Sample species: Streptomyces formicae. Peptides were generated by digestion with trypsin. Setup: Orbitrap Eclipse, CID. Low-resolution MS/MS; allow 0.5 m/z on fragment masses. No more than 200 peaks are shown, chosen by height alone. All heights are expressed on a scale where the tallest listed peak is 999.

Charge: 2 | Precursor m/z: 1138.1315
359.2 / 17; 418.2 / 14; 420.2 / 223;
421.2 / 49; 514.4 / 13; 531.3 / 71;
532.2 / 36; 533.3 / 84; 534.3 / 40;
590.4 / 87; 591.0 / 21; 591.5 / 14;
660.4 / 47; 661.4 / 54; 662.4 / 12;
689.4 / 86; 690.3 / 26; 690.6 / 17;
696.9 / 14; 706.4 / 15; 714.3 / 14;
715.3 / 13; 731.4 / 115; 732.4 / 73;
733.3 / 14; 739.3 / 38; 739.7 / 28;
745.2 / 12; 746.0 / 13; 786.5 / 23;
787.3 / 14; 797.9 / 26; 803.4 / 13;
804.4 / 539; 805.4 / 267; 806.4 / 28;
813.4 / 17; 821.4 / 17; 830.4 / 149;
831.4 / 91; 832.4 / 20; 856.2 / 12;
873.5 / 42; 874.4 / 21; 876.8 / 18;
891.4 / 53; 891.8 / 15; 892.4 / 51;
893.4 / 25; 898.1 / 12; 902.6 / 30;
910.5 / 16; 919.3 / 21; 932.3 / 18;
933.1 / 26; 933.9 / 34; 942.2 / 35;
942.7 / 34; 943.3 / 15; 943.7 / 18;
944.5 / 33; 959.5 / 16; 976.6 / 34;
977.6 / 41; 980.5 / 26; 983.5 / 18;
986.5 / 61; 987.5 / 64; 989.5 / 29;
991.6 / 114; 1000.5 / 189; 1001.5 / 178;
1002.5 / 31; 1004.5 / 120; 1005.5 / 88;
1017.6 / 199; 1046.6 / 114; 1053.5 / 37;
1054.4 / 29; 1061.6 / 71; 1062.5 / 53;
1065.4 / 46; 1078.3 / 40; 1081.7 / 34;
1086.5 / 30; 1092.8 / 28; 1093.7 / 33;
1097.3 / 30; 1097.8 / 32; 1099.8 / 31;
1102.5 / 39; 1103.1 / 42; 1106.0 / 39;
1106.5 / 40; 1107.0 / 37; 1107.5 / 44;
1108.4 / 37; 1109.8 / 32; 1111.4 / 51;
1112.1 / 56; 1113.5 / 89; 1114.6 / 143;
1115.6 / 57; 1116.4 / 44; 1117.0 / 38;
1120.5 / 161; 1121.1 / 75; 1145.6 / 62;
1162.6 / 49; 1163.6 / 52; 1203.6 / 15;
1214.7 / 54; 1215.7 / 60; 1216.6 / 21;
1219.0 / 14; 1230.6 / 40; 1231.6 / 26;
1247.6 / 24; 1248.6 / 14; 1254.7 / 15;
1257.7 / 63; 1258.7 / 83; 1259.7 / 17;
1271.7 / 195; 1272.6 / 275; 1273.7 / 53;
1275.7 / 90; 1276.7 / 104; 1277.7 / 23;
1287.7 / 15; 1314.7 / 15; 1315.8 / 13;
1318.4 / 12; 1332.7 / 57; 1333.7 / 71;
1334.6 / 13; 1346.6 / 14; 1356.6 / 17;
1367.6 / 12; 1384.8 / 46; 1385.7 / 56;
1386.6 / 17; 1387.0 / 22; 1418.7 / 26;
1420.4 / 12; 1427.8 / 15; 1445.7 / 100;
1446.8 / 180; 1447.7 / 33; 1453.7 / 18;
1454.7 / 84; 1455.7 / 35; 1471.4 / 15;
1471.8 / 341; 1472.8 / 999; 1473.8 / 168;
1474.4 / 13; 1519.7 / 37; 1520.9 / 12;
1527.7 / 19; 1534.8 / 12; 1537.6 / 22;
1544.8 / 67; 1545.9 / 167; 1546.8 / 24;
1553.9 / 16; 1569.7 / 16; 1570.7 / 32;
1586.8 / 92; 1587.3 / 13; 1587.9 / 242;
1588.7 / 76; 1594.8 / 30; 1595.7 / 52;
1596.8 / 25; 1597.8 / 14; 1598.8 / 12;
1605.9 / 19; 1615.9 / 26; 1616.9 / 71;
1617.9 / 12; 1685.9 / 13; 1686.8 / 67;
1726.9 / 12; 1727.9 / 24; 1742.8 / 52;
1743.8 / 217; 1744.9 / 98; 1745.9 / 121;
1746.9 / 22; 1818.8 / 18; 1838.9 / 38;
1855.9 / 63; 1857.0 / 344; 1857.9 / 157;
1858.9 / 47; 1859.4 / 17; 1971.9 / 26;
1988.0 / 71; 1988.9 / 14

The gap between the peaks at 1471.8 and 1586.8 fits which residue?
The residue matching the gap of 115.0 is aspartate (D), residue mass 115.0.

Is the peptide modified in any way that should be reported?
Yes, list a TMTpro tag on the N-terminus.

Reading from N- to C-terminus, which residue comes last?
That is arginine (R).

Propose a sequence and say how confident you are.
(+304.21)-DLGVDSLGTLGIVAELENR, 0.99

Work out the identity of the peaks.
531.3 -> y4+; 660.4 -> y5+; 731.4 -> y6+; 830.4 -> y7+; 1000.5 -> y9+; 1113.5 -> y10+; 1214.7 -> y11+; 1271.7 -> y12+; 1384.8 -> y13+; 1471.8 -> y14+; 1586.8 -> y15+; 1742.8 -> y17+; 1855.9 -> y18+; 420.2 -> b1+; 533.3 -> b2+; 590.4 -> b3+; 689.4 -> b4+; 804.4 -> b5+; 891.4 -> b6+; 1004.5 -> b7+; 1061.6 -> b8+; 1162.6 -> b9+; 1275.7 -> b10+; 1332.7 -> b11+; 1445.7 -> b12+; 1544.8 -> b13+; 1615.9 -> b14+; 1454.7 -> y14-NH3+; 1838.9 -> y18-NH3+; 786.5 -> b5-H2O+; 873.5 -> b6-H2O+; 986.5 -> b7-H2O+; 1257.7 -> b10-H2O+; 1258.7 -> b10-NH3+; 661.4 -> a4+; 976.6 -> a7+; 1587.9 -> a14+; 421.2 -> b1+ isotope; 534.3 -> b2+ isotope; 690.3 -> b4+ isotope; 787.3 -> b5-H2O+ isotope; 805.4 -> b5+ isotope; 831.4 -> y7+ isotope; 874.4 -> b6-H2O+ isotope; 1005.5 -> b7+ isotope; 1062.5 -> b8+ isotope; 1259.7 -> b10-NH3+ isotope; 1455.7 -> y14-NH3+ isotope

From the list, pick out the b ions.
b1, b2, b3, b4, b5, b6, b7, b8, b9, b10, b11, b12, b13 and b14.

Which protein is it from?
PKS ACP (KY5_6667c, A0A291QJR8), residues 38 to 56.

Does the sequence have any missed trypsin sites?
The peptide contains none.

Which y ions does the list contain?
y4, y5, y6, y7, y9, y10, y11, y12, y13, y14, y15, y17 and y18.